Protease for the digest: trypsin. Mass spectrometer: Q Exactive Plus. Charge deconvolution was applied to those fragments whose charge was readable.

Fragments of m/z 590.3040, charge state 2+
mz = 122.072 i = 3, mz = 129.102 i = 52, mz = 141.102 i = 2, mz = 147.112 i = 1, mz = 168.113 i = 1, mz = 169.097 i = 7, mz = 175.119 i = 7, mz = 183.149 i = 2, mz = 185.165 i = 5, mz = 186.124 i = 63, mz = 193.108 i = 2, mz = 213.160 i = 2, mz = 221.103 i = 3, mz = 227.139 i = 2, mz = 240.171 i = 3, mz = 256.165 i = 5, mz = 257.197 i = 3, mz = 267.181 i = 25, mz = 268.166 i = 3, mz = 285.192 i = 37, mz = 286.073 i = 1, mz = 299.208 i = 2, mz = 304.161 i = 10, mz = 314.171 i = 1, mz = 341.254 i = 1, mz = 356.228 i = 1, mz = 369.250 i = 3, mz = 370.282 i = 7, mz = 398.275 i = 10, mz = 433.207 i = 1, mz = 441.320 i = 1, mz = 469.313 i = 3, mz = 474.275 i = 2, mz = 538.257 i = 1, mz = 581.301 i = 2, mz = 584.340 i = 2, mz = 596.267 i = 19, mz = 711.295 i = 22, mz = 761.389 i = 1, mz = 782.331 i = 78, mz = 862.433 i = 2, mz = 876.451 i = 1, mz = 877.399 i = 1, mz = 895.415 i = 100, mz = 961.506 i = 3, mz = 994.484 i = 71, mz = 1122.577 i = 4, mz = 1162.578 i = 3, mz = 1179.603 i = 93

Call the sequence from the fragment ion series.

The precursor ion at m/z 590.3040 carries charge 2+, so its neutral mass is 1178.593 Da.

y series, read from the C-terminus, starting from water plus a proton (19.018):
y1 175.119: +156.101 = R
y2 304.161: +129.042 = E
y3 433.207: +129.046 = E
y4 596.267: +163.060 = Y
y5 711.295: +115.028 = D
y6 782.331: +71.036 = A
y7 895.415: +113.084 = L/I
y8 994.484: +99.069 = V
y9 1122.577: +128.093 = K
Going from the last y ion to the whole peptide (MH+): 57.02 = G

b series, N-terminal end first, starting from the mass of a proton (1.007):
b2 186.124: +185.117 = a gap consistent with G + K
b3 285.192: +99.068 = V
b4 398.275: +113.083 = L/I
b5 469.313: +71.038 = A
b6 584.340: +115.027 = D
b8 876.451: +292.111 = a gap consistent with E + Y
Remainder from the last b ion to MH+ minus water: 285.14 = a gap consistent with E + R, or V + W

The matched sequence, GKVIADYEER, has a theoretical mass of 1178.593 Da. The masses do not tell L from I, so that choice is not read from the ladders.

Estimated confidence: 99%
Interpreted peaks: 895.415 y7, 1179.603 parent, 782.331 y6, 994.484 y8, 186.124 b2, 285.192 b3, 267.181 b3-H2O, 711.295 y5, 596.267 y4, 304.161 y2, 398.275 b4, 370.282 a4, 169.097 b2-NH3, 175.119 y1, 185.165 int VI-CO, 1122.577 y9, 469.313 b5, 257.197 a3, 268.166 b3-NH3, 213.160 int VI, 581.301 parent-H2O^2, 584.340 b6, 168.113 b2-H2O, 441.320 a5, 341.254 int KVI, 877.399 y7-H2O, 433.207 y3, 876.451 b8